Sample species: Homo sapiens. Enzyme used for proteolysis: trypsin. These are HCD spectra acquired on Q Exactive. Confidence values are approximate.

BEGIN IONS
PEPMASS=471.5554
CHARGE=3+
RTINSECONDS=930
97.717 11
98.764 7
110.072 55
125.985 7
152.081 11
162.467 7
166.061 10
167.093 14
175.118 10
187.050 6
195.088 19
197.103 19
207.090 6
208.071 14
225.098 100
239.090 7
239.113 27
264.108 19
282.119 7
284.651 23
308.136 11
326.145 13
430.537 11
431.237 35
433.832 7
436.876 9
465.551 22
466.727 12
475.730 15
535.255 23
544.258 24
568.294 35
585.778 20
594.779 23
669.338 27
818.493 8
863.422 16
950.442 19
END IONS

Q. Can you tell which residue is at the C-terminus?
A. Arginine (R)

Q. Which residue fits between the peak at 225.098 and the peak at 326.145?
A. They sit 101.047 apart, and that matches threonine (T) (residue mass 101.048).

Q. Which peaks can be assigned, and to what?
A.
y1 +R	175.118
y4 +GQA	431.237
y5 +H	568.294
y5^2+	284.651
y6 +T	669.338
y8 +GH	863.422
y9 +S	950.442
y9^2+	475.730
y10^2+ +H	544.258
y11^2+ +T	594.779
b2 +SH	225.098
b3 +T	326.145
y9-18^2+	466.727
y10-18^2+	535.255
y11-18^2+	585.778
b2-18	207.090
b3-18	308.136
a2	197.103
precursor-18^3+	465.551
int(GH-28)	167.093
int(GH)	195.088
int(HT)	239.113
int(HSG-18)	264.108
int(HSG)	282.119
imm. H	110.072

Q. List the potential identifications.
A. SHTHSGHTHGQAR
ID confidence: confident, 99%

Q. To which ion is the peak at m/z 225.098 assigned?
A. m/z 225.098 is due to b2, that is, the first 2 residues (SH), charge 1+.

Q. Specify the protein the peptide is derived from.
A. Filaggrin-2 (FLG2, Q5D862), residues 1741 to 1753.